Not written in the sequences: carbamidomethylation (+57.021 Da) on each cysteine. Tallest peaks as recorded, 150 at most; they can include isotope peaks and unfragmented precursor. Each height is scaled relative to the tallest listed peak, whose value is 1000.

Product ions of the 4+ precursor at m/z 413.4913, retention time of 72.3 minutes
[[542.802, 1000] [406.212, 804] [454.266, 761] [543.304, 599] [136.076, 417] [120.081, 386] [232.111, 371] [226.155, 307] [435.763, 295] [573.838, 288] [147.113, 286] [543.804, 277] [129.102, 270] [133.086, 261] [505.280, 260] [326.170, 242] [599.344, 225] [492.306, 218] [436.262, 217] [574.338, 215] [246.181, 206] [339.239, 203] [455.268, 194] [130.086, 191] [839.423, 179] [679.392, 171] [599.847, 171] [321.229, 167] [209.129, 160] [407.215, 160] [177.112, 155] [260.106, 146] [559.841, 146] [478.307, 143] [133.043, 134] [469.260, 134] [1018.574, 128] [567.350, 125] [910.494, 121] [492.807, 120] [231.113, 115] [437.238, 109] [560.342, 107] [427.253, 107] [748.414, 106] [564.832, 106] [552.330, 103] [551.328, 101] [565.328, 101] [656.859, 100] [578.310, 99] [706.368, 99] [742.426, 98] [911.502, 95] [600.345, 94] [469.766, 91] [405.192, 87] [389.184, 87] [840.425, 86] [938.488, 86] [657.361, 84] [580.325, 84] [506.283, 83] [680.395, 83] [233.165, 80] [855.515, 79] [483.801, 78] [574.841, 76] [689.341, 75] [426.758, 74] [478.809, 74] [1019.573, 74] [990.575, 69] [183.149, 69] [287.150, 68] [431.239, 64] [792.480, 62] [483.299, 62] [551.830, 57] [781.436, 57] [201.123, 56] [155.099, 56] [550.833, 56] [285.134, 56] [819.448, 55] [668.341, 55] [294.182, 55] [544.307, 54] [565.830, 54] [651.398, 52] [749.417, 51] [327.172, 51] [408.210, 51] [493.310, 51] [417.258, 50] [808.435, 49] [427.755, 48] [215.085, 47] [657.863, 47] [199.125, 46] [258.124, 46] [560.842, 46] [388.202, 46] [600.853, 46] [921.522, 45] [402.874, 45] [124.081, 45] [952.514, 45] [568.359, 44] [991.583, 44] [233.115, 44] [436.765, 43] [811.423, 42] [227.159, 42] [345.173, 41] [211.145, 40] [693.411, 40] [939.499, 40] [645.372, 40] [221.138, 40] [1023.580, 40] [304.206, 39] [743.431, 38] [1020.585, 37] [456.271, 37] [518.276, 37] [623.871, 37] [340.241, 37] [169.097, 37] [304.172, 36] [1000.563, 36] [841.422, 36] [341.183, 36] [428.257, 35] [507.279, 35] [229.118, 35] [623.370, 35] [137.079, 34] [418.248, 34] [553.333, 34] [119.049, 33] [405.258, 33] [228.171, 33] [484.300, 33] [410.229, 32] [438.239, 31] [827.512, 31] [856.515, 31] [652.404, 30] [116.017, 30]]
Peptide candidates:
- KPLDLFRLYVCVK | 0.99
Calculated monoisotopic mass: 1649.9327 Da; Error: +2.0 ppm; Backbone bonds with an ion: 10 of 12; Residues the ladder does not order: K1-P2, F6-R7
Assigned peaks: 120.081 Imm-F; 129.102 y1-H2O+; 130.086 y1-NH3+; 133.043 Imm-C(cam); 136.076 Imm-Y; 137.079 Imm-Y M+1; 147.113 y1+; 183.149 int(PL-CO); 201.123 int(LD-CO); 209.129 b2-NH3+; 211.145 int(PL); 226.155 b2+; 227.159 b2+ M+1; 228.171 y2-H2O+; 229.118 int(LD); 232.111 int(VC-CO); 233.115 int(VC-CO) M+1; 246.181 y2+; 260.106 int(VC); 321.229 b3-H2O+; 326.170 int(PLD); 327.172 int(PLD) M+1; 339.239 b3+; 340.241 b3+ M+1; 388.202 y3-H2O+; 389.184 y3-NH3+; 406.212 y3+; 407.215 y3+ M+1; 417.258 int(LFR); 426.758 b7-H2O++; 427.253 b7-NH3++; 427.755 b7-NH3++ M+1; 428.257 b7-NH3++ M+2; 435.763 b7++; 436.262 b7++ M+1; 436.765 b7++ M+2; 437.238 b4-NH3+; 438.239 b4-NH3+ M+1; 454.266 b4+; 455.268 b4+ M+1; 456.271 b4+ M+2; 483.299 b8-H2O++; 492.306 b8++; 492.807 b8++ M+1; 493.310 b8++ M+2; 505.280 y4+; 506.283 y4+ M+1; 542.802 y8++; 543.304 y8++ M+1; 543.804 y8++ M+2; 544.307 y8++ M+3; 564.832 b9-H2O++; 565.328 b9-H2O++ M+1; 565.830 b9-H2O++ M+2; 567.350 b5+; 568.359 b5+ M+1; 573.838 b9++; 574.338 b9++ M+1; 574.841 b9++ M+2; 580.325 int(FRLY); 599.344 y9++; 599.847 y9++ M+1; 600.345 y9++ M+2; 600.853 y9++ M+3; 623.370 b10++; 623.871 b10++ M+1; 656.859 y10++; 657.361 y10++ M+1; 657.863 y10++ M+2; 668.341 y5+; 742.426 int(PLDLFR); 743.431 int(PLDLFR) M+1

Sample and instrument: The origin of the sample is Homo sapiens. Recorded for this sample: strain: U2OS; treatment: hydroxyurea; time: 2 h; extract: His10-SUMO-2 conjugate purification (denaturing). Cleaved with trypsin. Precursor fragmentation: HCD.